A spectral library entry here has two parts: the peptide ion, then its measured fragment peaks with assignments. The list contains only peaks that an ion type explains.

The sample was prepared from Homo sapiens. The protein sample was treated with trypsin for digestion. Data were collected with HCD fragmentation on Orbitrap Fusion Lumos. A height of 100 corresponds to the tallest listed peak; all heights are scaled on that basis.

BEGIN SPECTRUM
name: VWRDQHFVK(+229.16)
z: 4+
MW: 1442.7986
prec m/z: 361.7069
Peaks
110.071[62] imm H
120.081[77] imm F
159.091[13] imm W
230.170[40] tag ion
272.135[5] internal-RD
343.187[7] internal-WR
376.276[100] y1+
400.194[4] internal-RDQ
458.215[30] internal-WRD
475.344[73] y2+
586.272[34] internal-WRDQ
622.411[30] y3+
657.346[4] a5+
685.339[5] b5+
END SPECTRUM
ID confidence: confident

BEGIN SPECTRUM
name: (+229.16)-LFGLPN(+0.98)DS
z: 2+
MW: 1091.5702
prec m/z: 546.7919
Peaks
120.080[10] imm F
203.065[4] y2-H2O+
213.087[22] internal-PN(+0.98)
221.077[3] y2+
230.170[30] tag ion
231.061[8] internal-N(+0.98)D
315.259[10] a1+
318.094[8] y3-H2O+
328.114[64] internal-PN(+0.98)D
336.105[9] y3+
343.254[22] b1+
415.147[15] y4-H2O+
433.157[73] y4+
462.330[4] a2+
490.323[25] b2+
519.350[4] a3+
632.434[72] a4+
660.429[100] b4+
872.513[2] b6+
END SPECTRUM
ID confidence: confident

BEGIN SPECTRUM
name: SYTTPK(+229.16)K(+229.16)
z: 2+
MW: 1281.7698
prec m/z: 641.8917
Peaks
136.075[36] imm Y
223.107[81] a2+
230.170[85] tag ion
251.102[27] b2+
334.139[19] b3-H2O+
376.276[76] y1+
435.188[14] b4-H2O+
466.321[82] y4++
516.845[87] y5++
598.377[23] y6++
632.884[41] p-H2O++
733.531[13] y2+
830.588[100] y3+
907.512[18] b6+
931.634[25] y4+
1032.688[17] y5+
END SPECTRUM
ID confidence: confident